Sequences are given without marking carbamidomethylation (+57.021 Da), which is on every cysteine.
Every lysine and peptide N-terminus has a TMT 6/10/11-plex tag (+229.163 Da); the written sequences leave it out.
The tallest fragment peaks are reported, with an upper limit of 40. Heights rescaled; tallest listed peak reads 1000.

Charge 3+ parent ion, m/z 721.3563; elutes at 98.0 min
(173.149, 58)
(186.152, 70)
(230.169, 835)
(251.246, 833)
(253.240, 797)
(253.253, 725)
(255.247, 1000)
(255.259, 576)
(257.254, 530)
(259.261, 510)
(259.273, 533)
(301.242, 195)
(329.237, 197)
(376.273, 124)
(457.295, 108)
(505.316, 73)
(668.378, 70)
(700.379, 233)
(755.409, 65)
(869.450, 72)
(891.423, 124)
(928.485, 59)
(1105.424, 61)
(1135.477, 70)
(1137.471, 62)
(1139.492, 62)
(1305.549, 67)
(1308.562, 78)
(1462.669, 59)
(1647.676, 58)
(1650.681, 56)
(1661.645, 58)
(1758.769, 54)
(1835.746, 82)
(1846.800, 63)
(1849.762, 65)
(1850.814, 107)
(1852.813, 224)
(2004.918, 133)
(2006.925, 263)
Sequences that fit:
1) VQQDVEVEDNSYEK and a sodium ion in place of a proton (+21.982 Da), position not fixed by the fragments (tentative)
Neutral mass: 2161.047 Da
Interpreted peaks:
(173.149, 58) "?"
(186.152, 70) "?"
(230.169, 835) "whole tag"
(251.246, 833) "?"
(253.240, 797) "?"
(253.253, 725) "?"
(255.247, 1000) "?"
(255.259, 576) "?"
(257.254, 530) "?"
(259.261, 510) "?"
(259.273, 533) "?"
(301.242, 195) "a1"
(329.237, 197) "b1"
(376.273, 124) "y1"
(457.295, 108) "b2"
(505.316, 73) "y2"
(668.378, 70) "y3"
(700.379, 233) "b4"
(755.409, 65) "y4"
(869.450, 72) "y5"
(891.423, 124) "?"
(928.485, 59) "b6"
(1105.424, 61) "?"
(1135.477, 70) "?"
(1137.471, 62) "?"
(1139.492, 62) "?"
(1305.549, 67) "?"
(1308.562, 78) "?"
(1462.669, 59) "y10"
(1647.676, 58) "?"
(1650.681, 56) "?"
(1661.645, 58) "?"
(1758.769, 54) "?"
(1835.746, 82) "?"
(1846.800, 63) "?"
(1849.762, 65) "?"
(1850.814, 107) "?"
(1852.813, 224) "?"
(2004.918, 133) "?"
(2006.925, 263) "?"

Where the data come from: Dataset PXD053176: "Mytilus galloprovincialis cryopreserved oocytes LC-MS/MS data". Species of origin: Mytilus galloprovincialis. Recorded for this sample: material: oocytes; multiplexed conditions: seawater control, DMSO 1.5 M, ethylene glycol 1.5 M, each cryoprotectant with flash freezing or monitored slow freezing; fraction: 1. The proteins underwent trypsin digestion. Instrument = LTQ Orbitrap Elite.